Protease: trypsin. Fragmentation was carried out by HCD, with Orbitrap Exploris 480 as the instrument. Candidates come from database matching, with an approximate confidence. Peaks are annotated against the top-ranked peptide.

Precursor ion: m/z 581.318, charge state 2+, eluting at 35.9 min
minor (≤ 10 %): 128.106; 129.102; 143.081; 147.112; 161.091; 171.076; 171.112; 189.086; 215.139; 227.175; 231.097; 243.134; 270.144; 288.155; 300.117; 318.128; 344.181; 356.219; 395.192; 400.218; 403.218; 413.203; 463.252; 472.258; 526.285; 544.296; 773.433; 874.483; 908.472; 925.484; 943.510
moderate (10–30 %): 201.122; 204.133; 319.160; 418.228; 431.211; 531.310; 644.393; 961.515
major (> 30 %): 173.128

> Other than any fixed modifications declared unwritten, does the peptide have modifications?
Yes. Modification entry: deamidation on N9.

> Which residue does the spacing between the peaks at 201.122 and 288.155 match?
Here the gap is 87.033, a match for serine (S) with its residue mass of 87.032.

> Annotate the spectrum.
y1 +K (147.112), y2 +G (204.133), y3 +N[Deamidated] (319.160), y4 +V (418.228), y5 +I (531.310), y6 +I (644.393), y7 +E (773.433), y8 +T (874.483), y9 +S (961.515), b2 +SL (201.122), b3 +S (288.155), y1-H2O (129.102), y4-H2O (400.218), y9-H2O (943.510), y9-H2O(2+) (472.258), b3-H2O (270.144), a2 (173.128), internal ST-CO (161.091), internal ST-H2O (171.076), internal ST (189.086), internal EI-CO (215.139), internal II (227.175), internal TE (231.097), internal EI (243.134), internal STE-H2O (300.117), internal STE (318.128), internal TEI (344.181), internal EII (356.219), internal LSTE (431.211)

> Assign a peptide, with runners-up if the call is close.
SLSTEIIVN[Deamidated]GK, almost certain

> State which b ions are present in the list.
b2 and b3.

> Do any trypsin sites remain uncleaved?
No site was missed.

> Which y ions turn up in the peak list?
y1, y2, y3, y4, y5, y6, y7, y8 and y9.